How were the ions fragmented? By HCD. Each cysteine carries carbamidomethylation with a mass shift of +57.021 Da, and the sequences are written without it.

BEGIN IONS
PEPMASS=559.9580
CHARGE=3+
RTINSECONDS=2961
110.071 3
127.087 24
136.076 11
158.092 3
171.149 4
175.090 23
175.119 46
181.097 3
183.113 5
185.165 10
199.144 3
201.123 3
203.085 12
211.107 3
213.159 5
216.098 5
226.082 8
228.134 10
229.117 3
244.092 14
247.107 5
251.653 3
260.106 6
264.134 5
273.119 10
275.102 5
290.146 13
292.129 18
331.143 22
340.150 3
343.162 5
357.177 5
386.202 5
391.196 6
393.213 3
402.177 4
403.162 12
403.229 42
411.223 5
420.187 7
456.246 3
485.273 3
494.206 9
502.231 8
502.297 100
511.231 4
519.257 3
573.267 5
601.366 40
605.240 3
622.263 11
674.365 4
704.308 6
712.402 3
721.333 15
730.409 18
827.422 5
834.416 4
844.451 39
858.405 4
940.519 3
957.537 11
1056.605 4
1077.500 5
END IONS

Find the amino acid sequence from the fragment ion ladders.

Precursor m/z 559.9580 at 3+ works out to 1676.852 Da neutral mass.

y fragments, read from the C-terminus, starting with one water and one proton (19.018):
y1 175.119: +156.101 = R
y2 290.146: +115.027 = D
y3 403.229: +113.083 = L/I
y4 502.297: +99.068 = V
y5 601.366: +99.069 = V
y6 730.409: +129.043 = E
y7 844.451: +114.042 = N
y8 957.537: +113.086 = L/I
y9 1056.605: +99.068 = V
From the final y ion to the whole peptide (MH+): 621.25 = an unresolved gap

The b ladder begins at 1.007 (a proton) and is read from the N-terminus:
b2 203.085: +202.078 = tentatively A + M, or D + S, or T + T, order unknown
b3 331.143: +128.058 = Q
b4 494.206: +163.063 = Y
b5 622.263: +128.057 = Q
b6 721.333: +99.070 = V
b7 834.416: +113.083 = L/I
b9 1077.500: +243.084 = tentatively D + Q, or E + N, or G + W, order unknown

The steps fix [202.078]QYQVLNEVVLDR, where a mass stands for residues that they leave open. Read L as L or I.

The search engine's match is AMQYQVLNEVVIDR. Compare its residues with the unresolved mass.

202.078 Da is AM, whose residues add up to 202.078.
The peptide's calculated mass is 1676.856 Da.

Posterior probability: 99%
Assigned peaks: immonium Y (136.08), y1-NH3 (158.09), int. VV-CO (171.15), a2 (175.09), y1 (175.12), int. VL-CO (185.17), int. VV (199.14), int. EV-CO (201.12), b2 (203.09), int. EV-H2O (211.11), int. VL (213.16), int. NE-CO (216.10), int. NE-H2O (226.08), int. QV (228.13), int. EV (229.12), int. NE (244.09), y4++ (251.65), int. MQ (260.11), int. QY-CO (264.13), y2-NH3 (273.12), y2 (290.15), int. QY (292.13), b3 (331.14), int. NEV (343.16), int. LNE (357.18), y3-NH3 (386.20), int. YQV (391.20), y3 (403.23), int. QYQ (420.19), int. VLNE (456.25), y4-NH3 (485.27), b4 (494.21), y4 (502.30), int. QYQV (519.26), y5 (601.37), b5-NH3 (605.24), b5 (622.26), y11++ (674.37), b6-NH3 (704.31), y6-H2O (712.40), b6 (721.33), y6 (730.41), y7-NH3 (827.42), b7 (834.42), y7 (844.45), y8 (957.54), y9 (1056.61), b9 (1077.50)